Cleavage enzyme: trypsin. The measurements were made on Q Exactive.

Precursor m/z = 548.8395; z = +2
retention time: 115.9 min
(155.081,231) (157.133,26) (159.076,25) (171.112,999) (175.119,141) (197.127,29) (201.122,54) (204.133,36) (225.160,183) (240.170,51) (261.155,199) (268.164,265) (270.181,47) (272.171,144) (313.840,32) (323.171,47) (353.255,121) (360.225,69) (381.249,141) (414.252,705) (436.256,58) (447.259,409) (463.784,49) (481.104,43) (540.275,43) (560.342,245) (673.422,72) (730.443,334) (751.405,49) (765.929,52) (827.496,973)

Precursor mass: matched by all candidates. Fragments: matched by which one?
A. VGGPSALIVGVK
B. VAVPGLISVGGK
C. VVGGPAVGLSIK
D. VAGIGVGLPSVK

The answer is B. Matching b and y ions: 0 for A, 12 for B, 0 for C and 2 for D.

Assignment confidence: 99%
Peaks accounted for: 204.133 is y2, 261.155 is y3, 360.225 is y4, 447.259 is y5, 560.342 is y6, 673.422 is y7, 730.443 is y8, 827.496 is y9, 414.252 is y9^2, 463.784 is y10^2, 171.112 is b2, 270.181 is b3, 155.081 is PG internal, 197.127 is VP internal, 201.122 is IS internal, 268.164 is AVP internal, 381.249 is PGLI internal